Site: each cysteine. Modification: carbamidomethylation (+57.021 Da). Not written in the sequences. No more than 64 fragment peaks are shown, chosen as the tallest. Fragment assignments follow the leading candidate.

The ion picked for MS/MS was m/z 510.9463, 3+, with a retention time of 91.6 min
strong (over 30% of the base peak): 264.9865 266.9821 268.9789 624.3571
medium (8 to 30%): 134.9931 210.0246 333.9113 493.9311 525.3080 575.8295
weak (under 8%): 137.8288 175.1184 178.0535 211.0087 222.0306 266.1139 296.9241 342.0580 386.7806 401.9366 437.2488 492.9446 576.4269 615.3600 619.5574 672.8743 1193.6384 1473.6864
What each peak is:
y_1: 175.12
y_3: 437.25
y_8²⁺: 525.31
y_9²⁺: 575.83
y_10²⁺: 624.36
b_3-H2O: 266.11
Peptide call: EGPPTTLRLEYVR (0.99)
Monoisotopic mass: 1529.8202 Da; Measured neutral mass: 1529.817 Da

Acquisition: Organisms in this study: Leishmania tarentolae and Trypanosoma cruzi cruzi. Digestion was done with trypsin. Spectra from Q Exactive.